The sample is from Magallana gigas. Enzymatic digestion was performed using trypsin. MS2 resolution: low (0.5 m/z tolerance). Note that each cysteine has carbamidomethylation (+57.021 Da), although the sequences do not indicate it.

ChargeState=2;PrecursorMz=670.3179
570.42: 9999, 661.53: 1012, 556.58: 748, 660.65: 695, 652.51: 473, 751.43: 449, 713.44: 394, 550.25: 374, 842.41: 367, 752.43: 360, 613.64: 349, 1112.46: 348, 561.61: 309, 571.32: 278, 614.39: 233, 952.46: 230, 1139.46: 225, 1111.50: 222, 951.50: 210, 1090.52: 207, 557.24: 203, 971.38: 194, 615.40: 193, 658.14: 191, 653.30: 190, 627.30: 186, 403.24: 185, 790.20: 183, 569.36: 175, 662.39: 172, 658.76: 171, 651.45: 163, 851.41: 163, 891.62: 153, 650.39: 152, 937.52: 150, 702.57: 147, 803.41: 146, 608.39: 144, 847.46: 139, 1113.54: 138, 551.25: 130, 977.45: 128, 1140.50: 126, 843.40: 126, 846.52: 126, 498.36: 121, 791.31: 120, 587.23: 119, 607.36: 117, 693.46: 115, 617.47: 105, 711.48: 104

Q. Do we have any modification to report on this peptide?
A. Negative.

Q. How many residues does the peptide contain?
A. 11 residues.

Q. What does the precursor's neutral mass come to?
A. 1338.621 Da, from (m/z − 1.00728) × 2.

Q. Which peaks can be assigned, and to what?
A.
  550.25 y(4)
  551.25 y(4) 13C
  570.42 y(9) 2+
  661.53 prec-H2O 2+
  713.44 y(5)
  842.41 y(6)
  843.40 y(6) 13C
  1139.46 y(9)
  1140.50 y(9) 13C

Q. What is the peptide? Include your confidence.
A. ISPAEEYFNNR (confidence 0.99)

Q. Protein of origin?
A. Transporter (A0A8W8KN57), residues 223 to 233; number of other genes with the same peptide: 1.

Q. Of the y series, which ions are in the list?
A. y4, y5, y6 and y9.

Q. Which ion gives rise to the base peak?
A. The peak at m/z 570.42 is the ion y(9) 2+, which here means the last 9 residues (PAEEYFNNR), charge 2+.

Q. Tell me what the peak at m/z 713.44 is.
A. What appears at m/z 713.44 is y(5), namely the last 5 residues (YFNNR), charge 1+.